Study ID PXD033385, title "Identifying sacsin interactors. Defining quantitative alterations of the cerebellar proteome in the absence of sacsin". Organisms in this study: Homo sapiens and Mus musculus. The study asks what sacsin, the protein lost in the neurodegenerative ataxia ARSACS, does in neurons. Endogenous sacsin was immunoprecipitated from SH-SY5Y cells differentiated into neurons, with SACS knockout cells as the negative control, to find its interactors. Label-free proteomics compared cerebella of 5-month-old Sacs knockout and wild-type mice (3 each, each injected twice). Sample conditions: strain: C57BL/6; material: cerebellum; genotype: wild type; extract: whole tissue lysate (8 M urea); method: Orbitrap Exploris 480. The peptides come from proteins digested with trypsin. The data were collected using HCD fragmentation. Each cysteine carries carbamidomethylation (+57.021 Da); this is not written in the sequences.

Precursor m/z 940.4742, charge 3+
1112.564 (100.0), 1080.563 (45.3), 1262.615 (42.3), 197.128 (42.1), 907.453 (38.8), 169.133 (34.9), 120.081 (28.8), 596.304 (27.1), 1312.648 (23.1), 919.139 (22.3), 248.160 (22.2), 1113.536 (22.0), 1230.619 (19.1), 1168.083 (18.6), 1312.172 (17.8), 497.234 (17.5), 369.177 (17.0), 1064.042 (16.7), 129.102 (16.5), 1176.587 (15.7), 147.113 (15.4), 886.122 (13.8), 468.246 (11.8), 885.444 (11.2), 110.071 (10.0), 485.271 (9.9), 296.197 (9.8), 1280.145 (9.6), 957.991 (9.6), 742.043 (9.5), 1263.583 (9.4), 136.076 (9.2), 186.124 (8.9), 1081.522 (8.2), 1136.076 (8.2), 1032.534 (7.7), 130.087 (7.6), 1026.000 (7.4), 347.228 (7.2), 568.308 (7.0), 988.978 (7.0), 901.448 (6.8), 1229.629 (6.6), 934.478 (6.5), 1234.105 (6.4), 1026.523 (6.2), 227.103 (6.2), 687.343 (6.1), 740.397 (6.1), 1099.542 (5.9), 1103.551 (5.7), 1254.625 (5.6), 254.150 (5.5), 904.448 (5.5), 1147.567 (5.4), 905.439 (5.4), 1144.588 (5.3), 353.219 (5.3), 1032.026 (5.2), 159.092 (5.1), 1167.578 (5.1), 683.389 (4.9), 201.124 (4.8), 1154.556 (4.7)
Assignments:
m/z 1112.564: y18^2
m/z 1080.563: y18-CH4SO^2
m/z 1262.615: y21^2
m/z 197.128: b2
m/z 907.453: y23^3
m/z 169.133: a2
m/z 120.081: Imm-F
m/z 596.304: b6
m/z 919.139: precursor-CH4SO^3
m/z 248.160: y2
m/z 1230.619: y21-CH4SO^2
m/z 1168.083: y19-NH3^2
m/z 497.234: internal-PVGDQ
m/z 369.177: internal-PVGD
m/z 1064.042: y17^2
m/z 129.102: y1-H2O
m/z 1176.587: y19^2
m/z 147.113: y1
m/z 468.246: b5
m/z 296.197: b3
m/z 957.991: y15^2
m/z 130.087: y1-NH3
m/z 347.228: y3
m/z 568.308: a6
m/z 901.448: y14^2
m/z 934.478: precursor-H2O^3
m/z 1234.105: y20^2
m/z 1099.542: b19^2
m/z 1103.551: y18-H2O^2
m/z 254.150: internal-PVG
m/z 1147.567: b11
m/z 905.439: b9
m/z 1144.588: y19-CH4SO^2
m/z 353.219: b4
m/z 1167.578: y19-H2O^2
m/z 201.124: internal-VT
m/z 1154.556: b20-H2O^2
First choice: VPVGDQPPDIEFQIRDMLM(ox)QFVTK
Certainty: likely
Close rivals: VPVGDQPPDIEFQIRDM(ox)LMQFVTK [long shot]
Precursor neutral mass: 2818.401 Da